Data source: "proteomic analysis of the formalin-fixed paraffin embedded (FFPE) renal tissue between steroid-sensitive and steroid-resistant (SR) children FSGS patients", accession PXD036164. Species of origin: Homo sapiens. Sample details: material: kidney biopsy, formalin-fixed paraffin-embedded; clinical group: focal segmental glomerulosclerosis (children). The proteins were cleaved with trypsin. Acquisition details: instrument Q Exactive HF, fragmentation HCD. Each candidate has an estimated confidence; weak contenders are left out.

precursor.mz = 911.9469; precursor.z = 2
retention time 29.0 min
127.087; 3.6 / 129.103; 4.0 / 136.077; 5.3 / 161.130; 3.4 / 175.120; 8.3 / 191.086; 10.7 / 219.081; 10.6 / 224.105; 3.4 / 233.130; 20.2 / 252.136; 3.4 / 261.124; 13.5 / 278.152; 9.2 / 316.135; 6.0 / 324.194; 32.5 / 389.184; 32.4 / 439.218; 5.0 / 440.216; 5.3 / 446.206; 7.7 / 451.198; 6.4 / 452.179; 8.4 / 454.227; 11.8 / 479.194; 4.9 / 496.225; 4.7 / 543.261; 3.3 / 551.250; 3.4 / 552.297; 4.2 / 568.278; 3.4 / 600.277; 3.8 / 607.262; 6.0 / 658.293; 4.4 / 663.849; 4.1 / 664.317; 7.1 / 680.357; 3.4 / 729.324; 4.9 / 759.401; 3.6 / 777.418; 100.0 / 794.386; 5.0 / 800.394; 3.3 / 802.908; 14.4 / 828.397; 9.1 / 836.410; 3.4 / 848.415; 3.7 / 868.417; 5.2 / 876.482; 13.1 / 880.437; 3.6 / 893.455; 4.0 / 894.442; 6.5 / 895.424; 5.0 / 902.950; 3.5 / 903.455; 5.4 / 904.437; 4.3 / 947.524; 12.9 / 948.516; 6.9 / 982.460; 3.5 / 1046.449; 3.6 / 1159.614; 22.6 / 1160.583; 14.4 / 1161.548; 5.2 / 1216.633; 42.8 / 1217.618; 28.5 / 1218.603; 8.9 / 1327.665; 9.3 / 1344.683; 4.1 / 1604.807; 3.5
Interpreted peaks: -
Best candidate: not identified